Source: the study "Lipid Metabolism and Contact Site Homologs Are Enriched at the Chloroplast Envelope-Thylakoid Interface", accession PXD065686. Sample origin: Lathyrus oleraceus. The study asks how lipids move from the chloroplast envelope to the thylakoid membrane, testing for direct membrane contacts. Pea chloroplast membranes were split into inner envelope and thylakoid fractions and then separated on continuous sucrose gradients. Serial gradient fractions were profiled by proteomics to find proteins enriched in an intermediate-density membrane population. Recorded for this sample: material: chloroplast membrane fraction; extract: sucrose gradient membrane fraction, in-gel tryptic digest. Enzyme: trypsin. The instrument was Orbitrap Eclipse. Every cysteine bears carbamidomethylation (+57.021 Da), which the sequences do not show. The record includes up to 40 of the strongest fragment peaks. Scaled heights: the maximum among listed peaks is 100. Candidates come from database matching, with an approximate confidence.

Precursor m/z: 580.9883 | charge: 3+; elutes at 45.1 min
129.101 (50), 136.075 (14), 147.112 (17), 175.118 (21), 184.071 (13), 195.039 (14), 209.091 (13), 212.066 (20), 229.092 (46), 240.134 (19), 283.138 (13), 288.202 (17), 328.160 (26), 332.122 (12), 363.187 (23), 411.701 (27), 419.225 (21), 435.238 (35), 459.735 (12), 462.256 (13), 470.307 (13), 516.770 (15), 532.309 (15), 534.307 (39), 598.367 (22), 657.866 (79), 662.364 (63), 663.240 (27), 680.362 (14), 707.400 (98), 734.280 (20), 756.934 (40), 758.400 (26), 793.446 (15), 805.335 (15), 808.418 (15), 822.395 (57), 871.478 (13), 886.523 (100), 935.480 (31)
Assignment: NNVVGNEKPTILVSEK
Confidence: 90%
Mods: none | Elemental formula: C75H129N21O26 | Calculated mass: 1739.9418 Da | Bonds covered: 7 of 15 | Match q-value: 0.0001 | Species: Pisum sativum | Neutral mass: 1739.943 Da
Identified fragments: 147.112 [y1], 363.187 [y3], 462.256 [y4], 886.523 [y8], 657.866 [y12(2+)], 707.400 [y13(2+)], 756.934 [y14(2+)], 229.092 [b2], 328.160 [b3], 129.101 [y1-H2O], 212.066 [b2-NH3]